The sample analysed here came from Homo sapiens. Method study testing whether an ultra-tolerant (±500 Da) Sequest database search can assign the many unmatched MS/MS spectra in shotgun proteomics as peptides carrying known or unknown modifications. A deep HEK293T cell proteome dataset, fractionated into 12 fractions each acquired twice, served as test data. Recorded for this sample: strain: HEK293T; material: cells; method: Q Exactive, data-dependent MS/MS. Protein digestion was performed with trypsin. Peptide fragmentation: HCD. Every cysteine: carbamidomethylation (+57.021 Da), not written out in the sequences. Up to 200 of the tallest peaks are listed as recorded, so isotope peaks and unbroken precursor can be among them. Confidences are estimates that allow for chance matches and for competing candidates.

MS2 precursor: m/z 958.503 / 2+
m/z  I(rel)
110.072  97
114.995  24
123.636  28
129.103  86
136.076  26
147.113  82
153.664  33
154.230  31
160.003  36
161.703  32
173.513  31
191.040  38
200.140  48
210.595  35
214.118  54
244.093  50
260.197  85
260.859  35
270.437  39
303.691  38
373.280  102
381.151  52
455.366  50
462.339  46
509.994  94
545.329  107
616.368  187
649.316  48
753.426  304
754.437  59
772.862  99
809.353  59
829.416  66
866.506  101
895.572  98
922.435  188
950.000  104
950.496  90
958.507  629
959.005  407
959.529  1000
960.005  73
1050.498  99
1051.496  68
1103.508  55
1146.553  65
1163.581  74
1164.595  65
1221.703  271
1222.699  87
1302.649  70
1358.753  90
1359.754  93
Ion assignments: 147.113 [y1]; 260.197 [y2]; 373.280 [y3]; 545.329 [y5]; 616.368 [y6]; 753.426 [y7]; 866.506 [y8]; 1221.703 [y11]; 1358.753 [y12]; 214.118 [b2]; 809.353 [b7]; 922.435 [b8]; 1050.498 [b9]; 1163.581 [b10]; 129.103 [y1-18]; 1146.553 [b10-17]; 958.507 [p^2]; 244.093 [internal NE]; 381.151 [internal HAGD]; 110.072 [imm. H]; 959.005 [p^2 M+1]; 1051.496 [b9 M+1]; 1222.699 [y11 M+1]; 1359.754 [y12 M+1]
Suggested sequence: VNENTHNLQIHAGDILK
Probability correct: 99%
PTMs: none | Theoretical neutral mass: 1914.9912 Da | Cleavages seen: 12 of 16 | Source protein: Archaemetzincin-2 (AMZ2, Q86W34) | Residues: 141-157